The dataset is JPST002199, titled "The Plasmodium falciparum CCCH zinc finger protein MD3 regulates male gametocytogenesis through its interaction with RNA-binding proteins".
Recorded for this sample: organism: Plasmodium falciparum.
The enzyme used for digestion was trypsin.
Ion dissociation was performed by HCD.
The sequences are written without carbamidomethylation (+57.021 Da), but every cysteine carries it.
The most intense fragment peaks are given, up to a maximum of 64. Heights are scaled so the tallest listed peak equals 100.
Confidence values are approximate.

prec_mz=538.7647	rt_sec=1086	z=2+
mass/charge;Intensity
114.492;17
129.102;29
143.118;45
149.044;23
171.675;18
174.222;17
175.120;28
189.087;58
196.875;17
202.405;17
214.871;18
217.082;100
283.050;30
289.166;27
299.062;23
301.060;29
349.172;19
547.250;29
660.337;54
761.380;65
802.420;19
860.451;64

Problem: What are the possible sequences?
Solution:
- SEVTIEENR (99%)

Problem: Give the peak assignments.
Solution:
m/z 217.082: b2
m/z 761.380: y6
m/z 860.451: y7
m/z 189.087: a2
m/z 660.337: y5
m/z 547.250: y4
m/z 175.120: y1
m/z 289.166: y2

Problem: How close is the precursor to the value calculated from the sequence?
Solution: The expected m/z is 538.7646, making the error +0.3 ppm.